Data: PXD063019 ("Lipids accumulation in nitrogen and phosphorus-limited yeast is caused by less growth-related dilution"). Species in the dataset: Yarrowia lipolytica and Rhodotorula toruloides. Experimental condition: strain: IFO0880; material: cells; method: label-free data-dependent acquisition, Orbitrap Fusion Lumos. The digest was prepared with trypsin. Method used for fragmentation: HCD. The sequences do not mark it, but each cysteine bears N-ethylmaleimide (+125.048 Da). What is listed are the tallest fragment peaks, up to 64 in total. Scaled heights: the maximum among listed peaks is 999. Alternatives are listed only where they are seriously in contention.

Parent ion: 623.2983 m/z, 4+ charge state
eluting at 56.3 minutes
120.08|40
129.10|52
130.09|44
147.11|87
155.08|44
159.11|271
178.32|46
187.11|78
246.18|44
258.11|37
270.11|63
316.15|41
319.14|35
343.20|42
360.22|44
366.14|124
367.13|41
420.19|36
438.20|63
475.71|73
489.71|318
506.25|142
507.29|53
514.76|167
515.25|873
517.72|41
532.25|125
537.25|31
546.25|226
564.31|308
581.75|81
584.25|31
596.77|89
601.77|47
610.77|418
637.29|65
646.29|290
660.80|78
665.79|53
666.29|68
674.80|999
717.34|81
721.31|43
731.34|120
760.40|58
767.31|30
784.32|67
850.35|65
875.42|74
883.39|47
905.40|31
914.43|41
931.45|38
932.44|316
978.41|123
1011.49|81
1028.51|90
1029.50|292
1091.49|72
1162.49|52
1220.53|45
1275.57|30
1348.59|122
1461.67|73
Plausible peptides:
- SVEMHHEQLEAGLPGDN[Ammonia-loss]VGFNVK (prob. 0.75)
Peak assignments:
120.08	imm F
129.10	y1-H2O
130.09	y1-NH3
147.11	y1
155.08	internal-PG
159.11	a2
187.11	b2
246.18	y2
258.11	internal-EQ
270.11	internal-PGD
316.15	b3
319.14	internal-GFN
343.20	y3-NH3
360.22	y3
367.13	internal-PGDN[Ammonia-loss]
489.71	b8^2
506.25	y10-H2O^2
507.29	y4
515.25	y10^2
537.25	b9-H2O^2
546.25	b9^2
564.31	y5
584.25	b5
601.77	b10-H2O^2
610.77	b10^2
637.29	b11-H2O^2
646.29	b11^2
665.79	b12-H2O^2
666.29	b12-NH3^2
674.80	b12^2
721.31	b6
731.34	b13^2
760.40	y7
850.35	b7
875.42	y8
905.40	b17-H2O^2
914.43	y9-H2O
932.44	y9
978.41	b8
1011.49	y10-H2O
1029.50	y10
1091.49	b9
1220.53	b10
1348.59	b12
1461.67	b13